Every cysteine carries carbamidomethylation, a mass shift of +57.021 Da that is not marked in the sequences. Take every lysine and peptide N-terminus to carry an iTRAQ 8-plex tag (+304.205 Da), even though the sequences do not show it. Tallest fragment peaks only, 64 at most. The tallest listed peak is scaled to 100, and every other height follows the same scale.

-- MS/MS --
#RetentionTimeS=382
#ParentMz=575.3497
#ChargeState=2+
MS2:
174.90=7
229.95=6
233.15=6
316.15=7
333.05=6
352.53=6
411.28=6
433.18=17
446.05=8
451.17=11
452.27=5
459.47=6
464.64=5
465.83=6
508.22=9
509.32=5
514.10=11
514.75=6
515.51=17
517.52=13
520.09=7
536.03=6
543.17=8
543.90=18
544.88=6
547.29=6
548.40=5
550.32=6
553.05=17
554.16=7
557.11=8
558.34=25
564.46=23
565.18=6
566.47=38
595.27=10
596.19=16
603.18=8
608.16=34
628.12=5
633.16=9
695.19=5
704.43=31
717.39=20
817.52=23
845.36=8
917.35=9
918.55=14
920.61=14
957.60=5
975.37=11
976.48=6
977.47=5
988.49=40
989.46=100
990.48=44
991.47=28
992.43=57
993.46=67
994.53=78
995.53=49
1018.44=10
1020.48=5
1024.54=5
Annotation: 333.05 -> y_3 +TGR, 717.39 -> y_7, 433.18 -> b_1 +Q, 704.43 -> b_4 +SLA, 817.52 -> b_5 +L, 918.55 -> b_6 +T, 316.15 -> y_3-NH3, 957.60 -> b_7-H2O, 566.47 -> parent-H2O++
Candidates:
1. QSLALTGR | 99%
Bond coverage: 4 of 7
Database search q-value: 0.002
From protein: eIF-2-alpha kinase activator GCN1 (GCN1, P33892)
Residues: 2187-2194
Organism: Saccharomyces cerevisiae

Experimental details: organism=Saccharomyces cerevisiae. The peptides result from digestion with trypsin. The peptide ions were fragmented by CID. MS2 resolution: low (0.5 m/z tolerance).